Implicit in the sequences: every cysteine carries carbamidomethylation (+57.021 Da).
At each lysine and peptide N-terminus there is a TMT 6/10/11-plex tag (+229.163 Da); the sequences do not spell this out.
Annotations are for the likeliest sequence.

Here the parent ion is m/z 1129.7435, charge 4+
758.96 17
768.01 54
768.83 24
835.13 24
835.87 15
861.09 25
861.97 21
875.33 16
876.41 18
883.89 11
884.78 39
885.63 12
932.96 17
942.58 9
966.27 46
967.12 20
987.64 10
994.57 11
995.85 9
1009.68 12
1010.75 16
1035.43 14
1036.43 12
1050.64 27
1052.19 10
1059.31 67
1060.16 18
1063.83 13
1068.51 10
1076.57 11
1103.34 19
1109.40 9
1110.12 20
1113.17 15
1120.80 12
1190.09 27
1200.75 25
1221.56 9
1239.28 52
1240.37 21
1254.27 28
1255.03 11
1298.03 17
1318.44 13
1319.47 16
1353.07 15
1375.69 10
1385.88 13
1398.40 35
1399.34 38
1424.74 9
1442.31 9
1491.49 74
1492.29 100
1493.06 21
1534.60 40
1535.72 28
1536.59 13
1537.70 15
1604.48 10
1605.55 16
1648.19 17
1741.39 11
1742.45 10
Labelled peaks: 768.01 y(14)++ | 861.09 y(15)++ | 875.33 y(8) | 884.78 b(14)++ | 966.27 b(15)++ | 1035.43 y(9) | 1036.43 y(9) isotope | 1059.31 b(17)++ | 1110.12 b(18)++ | 1190.09 b(19)++ | 1221.56 y(11) | 1398.40 b(22)++ | 1491.49 b(23)++ | 1534.60 y(14) | 1535.72 y(14) isotope | 1648.19 b(26)++ | 1741.39 b(28)++
Putative peptide: WTPPQ(deam)DSGGREDIVYSVTCEQCWPESGECGPCEASVR
Reliability: weak
Close rivals: WTPPQDSGGREDIVYSVTCEQCWPESGECGPCEASVR at M+1, very weak; WTPPQDSGGREDIVYSVTCEQ(deam)CWPESGECGPCEASVR, very weak
Neutral mass: 4514.945 Da

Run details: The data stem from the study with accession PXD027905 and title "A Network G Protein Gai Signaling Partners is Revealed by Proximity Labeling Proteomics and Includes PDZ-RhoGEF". The specimen is from Homo sapiens. Proteolytic enzyme: trypsin. MS/MS on Orbitrap Fusion, fragmentation by CID. The fragment scans are low resolution (about ±0.5 m/z).